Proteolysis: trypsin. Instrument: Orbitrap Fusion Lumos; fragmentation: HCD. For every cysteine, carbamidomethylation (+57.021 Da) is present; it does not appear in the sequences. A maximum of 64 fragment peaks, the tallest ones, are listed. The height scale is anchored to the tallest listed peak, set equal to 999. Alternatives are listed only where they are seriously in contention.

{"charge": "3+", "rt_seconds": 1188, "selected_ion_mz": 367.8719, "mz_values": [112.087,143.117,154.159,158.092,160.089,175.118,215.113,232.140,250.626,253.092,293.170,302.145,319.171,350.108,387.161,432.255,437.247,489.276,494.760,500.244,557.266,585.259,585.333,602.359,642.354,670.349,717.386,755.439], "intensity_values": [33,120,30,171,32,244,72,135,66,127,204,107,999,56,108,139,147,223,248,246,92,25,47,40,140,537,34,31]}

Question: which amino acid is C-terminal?
Arginine [R].

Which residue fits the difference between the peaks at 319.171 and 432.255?
gap=113.084; residue=leucine or isoleucine (L/I); residue mass=113.084

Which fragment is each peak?
175.118: y1 | 232.140: y2 | 319.171: y3 | 160.089: y3++ | 432.255: y4 | 489.276: y5 | 602.359: y6 | 717.386: y7 | 437.247: y8++ | 494.760: y9++ | 500.244: b4 | 250.626: b4++ | 670.349: b6 | 158.092: y1-NH3 | 215.113: y2-NH3 | 302.145: y3-NH3 | 585.333: y6-NH3 | 293.170: y6-NH3++ | 642.354: a6 | 387.161: int DRD | 112.087: imm(R-NH3)

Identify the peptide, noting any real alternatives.
LDRDLGISGR 99%

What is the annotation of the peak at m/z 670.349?
mz=670.349; ion=b6; description=the first 6 residues (LDRDLG), charge 1+